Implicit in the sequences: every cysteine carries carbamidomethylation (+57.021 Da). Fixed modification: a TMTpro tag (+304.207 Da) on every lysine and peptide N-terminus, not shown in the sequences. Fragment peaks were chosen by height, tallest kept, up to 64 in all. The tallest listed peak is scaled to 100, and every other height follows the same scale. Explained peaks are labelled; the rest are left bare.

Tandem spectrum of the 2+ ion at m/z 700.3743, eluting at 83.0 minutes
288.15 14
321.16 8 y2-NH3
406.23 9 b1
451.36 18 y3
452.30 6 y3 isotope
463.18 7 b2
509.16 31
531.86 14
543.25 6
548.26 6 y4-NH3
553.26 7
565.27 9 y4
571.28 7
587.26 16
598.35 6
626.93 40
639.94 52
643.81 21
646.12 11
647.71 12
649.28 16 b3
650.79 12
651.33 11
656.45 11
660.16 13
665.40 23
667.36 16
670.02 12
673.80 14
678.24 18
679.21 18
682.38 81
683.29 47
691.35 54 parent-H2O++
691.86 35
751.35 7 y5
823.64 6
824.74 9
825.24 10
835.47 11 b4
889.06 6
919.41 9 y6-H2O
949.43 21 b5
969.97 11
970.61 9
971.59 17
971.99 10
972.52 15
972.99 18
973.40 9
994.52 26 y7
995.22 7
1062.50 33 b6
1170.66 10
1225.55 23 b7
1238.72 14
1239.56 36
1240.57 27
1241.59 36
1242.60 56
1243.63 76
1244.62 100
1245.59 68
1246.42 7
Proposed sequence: TGWWNLYR [firm]
Modifications: only the fixed ones | Monoisotopic mass: 1398.7369 Da | Precursor mass error: -2.0 ppm | Bond coverage: 7 of 7 | Protein match: Putative acyl-peptide hydrolase (KY5_6825, A0A291QK62) | Taxon: Streptomyces formicae | Measured neutral mass: 1398.734 Da | Residues the ladder does not order: none

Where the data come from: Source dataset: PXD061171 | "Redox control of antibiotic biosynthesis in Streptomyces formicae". Material from Streptomyces formicae was analysed. Conditions of this sample: material: whole-cell biomass; medium: SFM agar; time: 5 days growth. Protease for the digest: trypsin. Fragmentation by CID; spectra measured on Orbitrap Eclipse. Low-resolution MS/MS; allow 0.5 m/z on fragment masses.